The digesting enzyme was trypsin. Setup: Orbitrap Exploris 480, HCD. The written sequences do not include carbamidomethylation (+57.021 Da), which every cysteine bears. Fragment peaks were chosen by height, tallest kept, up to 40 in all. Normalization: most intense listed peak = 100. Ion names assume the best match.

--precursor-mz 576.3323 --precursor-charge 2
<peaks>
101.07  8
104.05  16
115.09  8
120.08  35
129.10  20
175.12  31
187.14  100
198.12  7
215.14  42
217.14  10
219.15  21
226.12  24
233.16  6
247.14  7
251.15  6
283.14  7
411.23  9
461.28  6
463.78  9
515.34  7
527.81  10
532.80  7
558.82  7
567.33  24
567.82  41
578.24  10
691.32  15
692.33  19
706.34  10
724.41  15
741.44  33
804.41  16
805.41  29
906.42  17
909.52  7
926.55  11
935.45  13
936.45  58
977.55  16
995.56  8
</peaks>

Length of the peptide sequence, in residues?
10 residues in total.

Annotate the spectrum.
- y1 +R, 175.12
- y4 +ALR, 515.34
- y6 +PE, 741.44
- y8 +GK, 926.55
- y8^2, 463.78
- y9^2 +Q, 527.81
- b2 +PQ, 226.12
- b3 +G, 283.14
- b4 +K, 411.23
- b9, 977.55
- y6-17, 724.41
- y8-17, 909.52
- a2, 198.12
- prec-18^2, 567.33
- prec-17^2, 567.82
- immonium Q, 101.07

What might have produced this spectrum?
PQGKPEALRR
Probability: 0.99
Next best: n/a

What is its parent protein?
Succinate dehydrogenase iron-sulfur protein (BT_3055, Q8A399, Bacteroides thetaiotaomicron), residues 193 to 202 (other genes whose proteins hold it: 3).

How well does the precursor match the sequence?
A theoretical m/z of 576.3358 puts the error at -6.1 ppm.

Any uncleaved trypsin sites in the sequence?
Yes, 1: after R9.

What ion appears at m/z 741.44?
The ion y6 gives the peak at m/z 741.44; it corresponds to the last 6 residues (PEALRR), charge 1+.